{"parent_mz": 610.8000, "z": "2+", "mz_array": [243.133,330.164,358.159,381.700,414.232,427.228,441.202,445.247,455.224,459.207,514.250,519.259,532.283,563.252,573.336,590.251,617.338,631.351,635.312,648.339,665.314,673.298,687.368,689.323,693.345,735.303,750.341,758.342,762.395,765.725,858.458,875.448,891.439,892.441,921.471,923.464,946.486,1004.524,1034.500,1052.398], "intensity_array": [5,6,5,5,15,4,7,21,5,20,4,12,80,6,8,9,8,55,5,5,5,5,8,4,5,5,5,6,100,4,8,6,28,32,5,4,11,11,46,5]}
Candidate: SELEMVSGNVR
Confidence: almost certain
PTMs: none; Chemical formula: C49H85N15O19S; Calculated monoisotopic mass: 1219.5867 Da; Bond coverage: 6 of 10; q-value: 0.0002; From protein: Target of Myb1 membrane trafficking protein (TOM1, O60784); Species: Homo sapiens; Order taken from the database: S1-E2, G8-R11
Fragment matches: 243.133 = internal-EL | 330.164 = b3 | 381.700 = y7++ | 441.202 = b4-H2O | 445.247 = y4 | 459.207 = b4 | 532.283 = y5 | 590.251 = b5 | 631.351 = y6 | 689.323 = b6 | 758.342 = b7-H2O | 762.395 = y7 | 891.439 = y8 | 892.441 = y8 M+1 | 1004.524 = y9

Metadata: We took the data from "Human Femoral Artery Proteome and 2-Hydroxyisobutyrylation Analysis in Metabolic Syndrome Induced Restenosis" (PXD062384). The sample was obtained from Homo sapiens. Tissue ground in liquid nitrogen, lysed in Triton X-100 buffer with protease inhibitors, acetone precipitated, trypsin digested, reduced and alkylated, desalted on Strata X SPE; Khib peptide enrichment for the modification analysis; timsTOF Pro LC-MS/MS. The proteins had been digested by trypsin. Which instrument? timsTOF Pro. Peaks come from MaxQuant's processed lists, in which most multiply charged fragments are given as 1+.